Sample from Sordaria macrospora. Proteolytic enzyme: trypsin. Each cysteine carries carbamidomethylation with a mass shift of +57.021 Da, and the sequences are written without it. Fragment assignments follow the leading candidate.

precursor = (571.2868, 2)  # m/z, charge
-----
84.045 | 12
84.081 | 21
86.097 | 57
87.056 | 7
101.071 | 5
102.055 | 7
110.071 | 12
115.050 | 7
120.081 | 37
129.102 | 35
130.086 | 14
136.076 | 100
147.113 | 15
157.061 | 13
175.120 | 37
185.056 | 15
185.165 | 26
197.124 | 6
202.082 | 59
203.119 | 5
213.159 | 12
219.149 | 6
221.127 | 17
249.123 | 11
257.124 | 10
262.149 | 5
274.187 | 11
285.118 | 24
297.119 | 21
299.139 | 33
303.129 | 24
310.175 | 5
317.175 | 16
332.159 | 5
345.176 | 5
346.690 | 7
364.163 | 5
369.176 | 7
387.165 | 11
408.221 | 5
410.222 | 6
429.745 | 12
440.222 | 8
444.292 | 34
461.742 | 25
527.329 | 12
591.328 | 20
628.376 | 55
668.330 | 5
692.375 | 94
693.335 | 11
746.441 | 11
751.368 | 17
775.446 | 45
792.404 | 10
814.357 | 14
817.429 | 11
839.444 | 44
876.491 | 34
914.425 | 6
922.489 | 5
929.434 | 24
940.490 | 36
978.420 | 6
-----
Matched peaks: 175.120 -> y1; 274.187 -> y2; 444.292 -> y4; 591.328 -> y5; 692.375 -> y6; 346.690 -> y6++; 839.444 -> y7; 940.490 -> y8; 202.082 -> b2; 303.129 -> b3; 527.329 -> y5-CH4SO; 628.376 -> y6-CH4SO; 775.446 -> y7-CH4SO; 876.491 -> y8-CH4SO; 461.742 -> y8-H2O++; 185.056 -> b2-NH3; 285.118 -> b3-H2O; 185.165 -> int(LV-CO); 213.159 -> int(LV); 221.127 -> int(TF-CO); 249.123 -> int(TF); 86.097 -> immonium L/I; 87.056 -> immonium N; 120.081 -> immonium F
Putative peptide: SNTFTM(ox)GLVR, very high
Monoisotopic mass: 1140.5597 Da | Precursor mass error: -0.6 ppm | Bond coverage: 7 of 9 | Source protein: Uncharacterized protein (SMACR_05329, A0A8S8ZZW0) | Neutral mass: 1140.559 Da